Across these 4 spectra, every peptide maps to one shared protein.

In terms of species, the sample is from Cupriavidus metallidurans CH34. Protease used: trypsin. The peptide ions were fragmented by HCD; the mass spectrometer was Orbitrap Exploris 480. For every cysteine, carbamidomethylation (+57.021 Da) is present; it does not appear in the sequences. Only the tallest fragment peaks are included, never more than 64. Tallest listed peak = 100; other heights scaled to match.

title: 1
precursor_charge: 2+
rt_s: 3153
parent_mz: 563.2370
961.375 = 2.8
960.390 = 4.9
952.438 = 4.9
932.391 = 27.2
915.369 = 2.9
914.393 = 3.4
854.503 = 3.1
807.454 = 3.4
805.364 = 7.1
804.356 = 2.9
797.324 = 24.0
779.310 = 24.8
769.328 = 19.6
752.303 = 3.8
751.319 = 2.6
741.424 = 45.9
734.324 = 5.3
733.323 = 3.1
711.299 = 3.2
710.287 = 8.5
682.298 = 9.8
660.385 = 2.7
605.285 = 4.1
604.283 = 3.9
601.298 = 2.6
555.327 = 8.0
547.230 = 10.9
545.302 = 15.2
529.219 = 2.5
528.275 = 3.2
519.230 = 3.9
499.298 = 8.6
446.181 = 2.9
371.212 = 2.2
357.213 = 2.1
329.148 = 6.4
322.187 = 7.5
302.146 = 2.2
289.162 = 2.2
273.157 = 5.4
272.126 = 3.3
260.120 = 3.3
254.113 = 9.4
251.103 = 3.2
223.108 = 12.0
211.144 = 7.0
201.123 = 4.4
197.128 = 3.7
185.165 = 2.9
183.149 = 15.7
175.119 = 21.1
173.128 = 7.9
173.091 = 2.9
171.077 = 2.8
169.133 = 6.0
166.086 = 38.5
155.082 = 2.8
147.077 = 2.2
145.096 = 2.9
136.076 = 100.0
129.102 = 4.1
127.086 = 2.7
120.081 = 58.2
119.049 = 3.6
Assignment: RECTYSYF
Probability correct: 0.95
Identified fragments:
Y immonium 136.08
F immonium 120.08
y1 166.09
a7 932.39
b6-H2O 779.31
b6 797.32
a6 769.33
int. YS-CO 223.11
b4 547.23
a5 682.30
b5 710.29
y2 329.15
b7 960.39
a4 519.23
int. YS 251.10
b3 446.18
b4-H2O 529.22

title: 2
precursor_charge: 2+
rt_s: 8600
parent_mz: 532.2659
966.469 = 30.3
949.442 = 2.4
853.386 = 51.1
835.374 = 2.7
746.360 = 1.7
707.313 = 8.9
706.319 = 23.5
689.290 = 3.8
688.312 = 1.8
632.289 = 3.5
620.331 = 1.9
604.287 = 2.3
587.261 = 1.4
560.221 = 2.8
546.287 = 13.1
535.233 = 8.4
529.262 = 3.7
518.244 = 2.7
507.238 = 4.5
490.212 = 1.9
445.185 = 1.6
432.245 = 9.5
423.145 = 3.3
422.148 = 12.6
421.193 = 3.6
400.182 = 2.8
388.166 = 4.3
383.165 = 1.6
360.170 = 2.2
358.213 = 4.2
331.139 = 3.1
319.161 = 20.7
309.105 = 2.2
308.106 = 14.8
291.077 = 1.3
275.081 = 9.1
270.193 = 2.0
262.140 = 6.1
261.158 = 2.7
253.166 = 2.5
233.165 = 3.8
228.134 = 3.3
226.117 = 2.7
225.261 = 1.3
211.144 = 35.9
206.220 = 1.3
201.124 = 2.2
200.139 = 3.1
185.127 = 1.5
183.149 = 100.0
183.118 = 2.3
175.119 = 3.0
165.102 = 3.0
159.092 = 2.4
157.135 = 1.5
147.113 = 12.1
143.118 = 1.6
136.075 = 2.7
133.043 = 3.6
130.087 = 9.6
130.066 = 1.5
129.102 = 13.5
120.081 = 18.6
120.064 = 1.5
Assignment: PLFCNIGDK
Probability correct: 0.99
Identified fragments:
a2 183.15
y7 853.39
b2 211.14
y8 966.47
y6 706.32
y3 319.16
F immonium 120.08
int. FC 308.11
y1-H2O 129.10
y5 546.29
int. FCN 422.15
y1 147.11
y1-NH3 130.09
y4 432.25
int. CN 275.08
int. LFCN 535.23
y2 262.14
int. CNI 388.17
b3 358.21
y6-NH3 689.29
int. LF-CO 233.17
y5-NH3 529.26
C(cam) immonium 133.04
int. LFC 421.19
b5 632.29
int. NI 228.13
int. NI-CO 200.14
int. NIGD 400.18
b4 518.24
int. LF 261.16
y7-H2O 835.37
y8-NH3 949.44
a5 604.29
y6-H2O 688.31
int. CNIG 445.19

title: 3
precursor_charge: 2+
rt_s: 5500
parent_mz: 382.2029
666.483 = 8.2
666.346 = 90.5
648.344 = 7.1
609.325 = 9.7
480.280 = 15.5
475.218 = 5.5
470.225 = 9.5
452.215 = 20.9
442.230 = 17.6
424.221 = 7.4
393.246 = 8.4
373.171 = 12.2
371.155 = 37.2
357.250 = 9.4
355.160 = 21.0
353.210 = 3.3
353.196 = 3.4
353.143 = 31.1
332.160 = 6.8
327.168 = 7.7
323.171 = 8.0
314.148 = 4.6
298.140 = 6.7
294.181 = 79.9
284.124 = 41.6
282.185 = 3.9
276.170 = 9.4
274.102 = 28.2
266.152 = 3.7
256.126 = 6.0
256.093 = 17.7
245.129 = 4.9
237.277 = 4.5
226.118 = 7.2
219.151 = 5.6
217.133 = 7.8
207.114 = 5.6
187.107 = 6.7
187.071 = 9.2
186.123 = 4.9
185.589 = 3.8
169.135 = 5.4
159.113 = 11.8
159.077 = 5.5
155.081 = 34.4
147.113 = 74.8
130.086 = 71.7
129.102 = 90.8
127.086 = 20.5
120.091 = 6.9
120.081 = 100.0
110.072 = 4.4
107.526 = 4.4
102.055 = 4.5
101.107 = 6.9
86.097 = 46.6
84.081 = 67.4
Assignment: PGESVFK
Probability correct: 0.99
Identified fragments:
F immonium 120.08
y1-H2O 129.10
y6 666.35
y2 294.18
y1 147.11
y1-NH3 130.09
K-NH3 immonium 84.08
b3 284.12
b4 371.16
b2 155.08
b4-H2O 353.14
int. GES 274.10
b5-H2O 452.22
a2 127.09
int. GES-H2O 256.09
a5 442.23
y4 480.28
int. GESV 373.17
int. SV-CO 159.11
y5 609.33
b5 470.23
y2-H2O 276.17
int. GE 187.07
y3 393.25
K immonium 101.11
int. SV 187.11
a3 256.13
int. GE-CO 159.08
E immonium 102.06

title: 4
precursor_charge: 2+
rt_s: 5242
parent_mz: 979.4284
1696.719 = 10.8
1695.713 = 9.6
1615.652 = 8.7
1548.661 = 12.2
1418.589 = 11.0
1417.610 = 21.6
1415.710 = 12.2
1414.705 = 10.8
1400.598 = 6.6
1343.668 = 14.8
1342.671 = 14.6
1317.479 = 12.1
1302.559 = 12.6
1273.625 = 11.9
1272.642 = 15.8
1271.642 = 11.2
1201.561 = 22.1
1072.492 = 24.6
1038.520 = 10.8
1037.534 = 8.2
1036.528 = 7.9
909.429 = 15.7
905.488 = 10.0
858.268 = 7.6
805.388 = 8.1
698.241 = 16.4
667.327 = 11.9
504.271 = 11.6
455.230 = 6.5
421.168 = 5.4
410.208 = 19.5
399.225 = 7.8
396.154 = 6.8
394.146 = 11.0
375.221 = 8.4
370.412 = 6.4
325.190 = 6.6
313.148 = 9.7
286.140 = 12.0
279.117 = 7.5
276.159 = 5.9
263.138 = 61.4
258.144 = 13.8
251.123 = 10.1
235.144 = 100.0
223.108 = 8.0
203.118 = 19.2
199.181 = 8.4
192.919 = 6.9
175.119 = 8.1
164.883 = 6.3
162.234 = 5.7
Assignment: YVFMDTEYNQYEVEK
Probability correct: 0.99
Identified fragments:
a2 235.14
b2 263.14
y8 1072.49
y11 1417.61
b3 410.21
y7 909.43
y2-H2O 258.14
y12 1548.66
y5 667.33
y4 504.27
int. FMD 394.15
y13 iso1 1696.72
int. FM-CO 251.12
y13 1695.71
y3 375.22
int. FM 279.12
y11-NH3 1400.60
y2 276.16
int. QYE 421.17

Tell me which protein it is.
Elongation factor P (efp, Q1LKN7).

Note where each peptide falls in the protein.
PGESVFK (49-55), RECTYSYF (68-75), YVFMDTEYNQYEVEK (80-94), PLFCNIGDK (163-171).

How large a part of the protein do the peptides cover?
21% of the sequence (39 out of 186 residues).